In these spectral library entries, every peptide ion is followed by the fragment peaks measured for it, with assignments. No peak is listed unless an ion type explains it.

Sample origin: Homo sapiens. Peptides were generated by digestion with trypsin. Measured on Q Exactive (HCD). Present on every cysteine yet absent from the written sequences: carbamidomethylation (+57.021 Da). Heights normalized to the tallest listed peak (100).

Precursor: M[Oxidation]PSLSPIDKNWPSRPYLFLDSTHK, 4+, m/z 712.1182
201.124 | 23 [int. SL]
239.113 | 12 [int. TH]
244.129 | 21 [int. DK]
245.096 | 33 [b2]
266.162 | 24 [y2-H2O]
280.166 | 16 [int. PSL-H2O]
284.172 | 50 [y2]
298.176 | 14 [int. PSL]
332.127 | 12 [b3]
385.217 | 18 [y3]
413.203 | 14 [int. SPID]
454.264 | 15 [int. PIDK]
468.245 | 28 [b5-CH4SO]
472.253 | 45 [y4]
514.235 | 15 [b5-H2O]
532.236 | 19 [b5]
587.277 | 26 [y5]
700.369 | 18 [y6]
732.383 | 12 [y12++]
771.908 | 24 [y13-H2O++]
772.072 | 18 [y19+++]
772.405 | 54 [y13-NH3++]
780.912 | 100 [y13++]
793.411 | 32 [b8-CH4SO]
847.433 | 19 [y7]
865.440 | 12 [y14-NH3++]
873.950 | 38 [y14++]
922.463 | 26 [y15-NH3++]
930.976 | 38 [y15++]
931.475 | 57 [y15++ iso1]
986.511 | 13 [y16-NH3++]
995.021 | 21 [y16++]
1044.021 | 11 [y17-NH3++]
1052.534 | 25 [y17++]
1157.606 | 21 [y19++]
1220.625 | 17 [y10]
Match confidence: 99%

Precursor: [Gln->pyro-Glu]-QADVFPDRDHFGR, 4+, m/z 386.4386
110.072 | 8 [imm H]
112.087 | 3 [imm R-NH3]
120.082 | 100 [imm F]
155.083 | 12 [a2]
158.093 | 3 [y1-NH3]
175.120 | 46 [y1]
183.077 | 4 [b2]
232.142 | 9 [y2]
258.641 | 3 [y4++]
333.832 | 9 [y8+++]
379.210 | 9 [y3]
382.856 | 5 [y9+++]
394.205 | 11 [y6++]
451.717 | 8 [y7++]
484.217 | 7 [int. PDRD]
491.239 | 16 [y8-H2O++]
500.244 | 58 [y8++]
516.272 | 13 [y4]
564.776 | 6 [y9-H2O++]
565.269 | 4 [y9-NH3++]
573.780 | 8 [y9++]
621.282 | 3 [int. PDRDH]
631.294 | 4 [y5]
Match confidence: 90%

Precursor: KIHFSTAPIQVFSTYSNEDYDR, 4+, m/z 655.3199
183.149 | 39 [int. PI-CO]
200.139 | 19 [int. QV-CO]
202.083 | 11 [int. SN]
211.144 | 17 [int. PI]
228.135 | 13 [int. QV]
242.150 | 8 [int. IQ]
251.103 | 15 [int. YS]
251.150 | 12 [int. IH]
257.140 | 8 [int. HF-CO]
273.119 | 14 [y2-NH3]
285.135 | 18 [int. HF]
290.146 | 20 [y2]
339.203 | 53 [int. PIQ]
379.249 | 10 [b3]
384.213 | 12 [b7-H2O++]
393.218 | 22 [b7++]
398.217 | 8 [int. IHF]
432.741 | 15 [b8-H2O++]
438.273 | 16 [int. PIQV]
441.746 | 63 [b8++]
453.210 | 92 [y3]
498.287 | 18 [b9++]
526.314 | 11 [b4]
562.318 | 60 [b10++]
568.235 | 64 [y4]
611.851 | 25 [b11++]
679.269 | 16 [y5-H2O]
697.277 | 47 [y5]
757.435 | 17 [a7]
767.422 | 22 [b7-H2O]
785.431 | 78 [b7]
794.292 | 16 [y6-NH3]
811.320 | 56 [y6]
880.339 | 10 [y7-H2O]
881.327 | 27 [y7-NH3]
898.355 | 100 [y7]
995.566 | 45 [b9]
1044.395 | 14 [y8-NH3]
1061.417 | 33 [y8]
1123.627 | 26 [b10]
1162.463 | 14 [y9]
1232.469 | 12 [y10-NH3]
1249.499 | 26 [y10]
1379.550 | 8 [y11-NH3]
1396.565 | 12 [y11]
Match confidence: 99%

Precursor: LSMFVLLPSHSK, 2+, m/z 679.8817
110.072 | 8 [imm H]
120.082 | 100 [imm F]
129.103 | 16 [y1-H2O]
147.115 | 7 [y1]
173.129 | 8 [a2]
183.115 | 5 [b2-H2O]
201.125 | 13 [b2]
219.082 | 6 [int. SM]
251.124 | 10 [int. MF-CO]
279.118 | 7 [int. MF]
314.157 | 12 [b3-H2O]
332.167 | 6 [b3]
360.230 | 5 [int. FVL]
366.151 | 10 [int. SMF]
371.203 | 8 [y3]
451.241 | 6 [a4]
479.239 | 8 [b4]
537.284 | 6 [y5-H2O]
555.294 | 54 [y5]
578.300 | 5 [b5]
668.371 | 29 [y6]
781.462 | 39 [y7]
880.528 | 27 [y8]
1027.604 | 20 [y9]
1158.651 | 7 [y10]
Match confidence: 99%

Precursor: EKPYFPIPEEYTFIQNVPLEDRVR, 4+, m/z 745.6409
227.103 | 29 [int. PE]
233.128 | 21 [int. PY-CO]
240.135 | 19 [b2-H2O]
243.109 | 5 [int. QN]
249.124 | 5 [int. TF]
258.145 | 14 [b2]
259.093 | 6 [int. EE]
261.123 | 27 [int. PY]
265.119 | 4 [int. YT]
355.197 | 16 [b3]
356.146 | 28 [int. PEE]
356.194 | 5 [int. IQN]
408.191 | 16 [int. PYF]
430.289 | 20 [y3]
442.751 | 14 [y7++]
519.211 | 6 [int. PEEY]
613.341 | 7 [y10++]
618.326 | 6 [int. PYFPI]
665.334 | 18 [b5]
669.879 | 24 [y11++]
734.407 | 6 [y12-H2O++]
743.414 | 36 [y12++]
793.934 | 26 [y13++]
866.485 | 15 [y7-H2O]
867.476 | 42 [y7-NH3]
875.471 | 41 [b7]
884.497 | 17 [y7]
931.493 | 16 [y15-NH3++]
939.997 | 42 [y15++]
1004.516 | 21 [y16++]
1044.531 | 7 [y17-NH3++]
1053.037 | 56 [y17++]
1053.537 | 100 [y17++ iso1]
1080.599 | 7 [y9-NH3]
1208.638 | 16 [y10-NH3]
Match confidence: 99%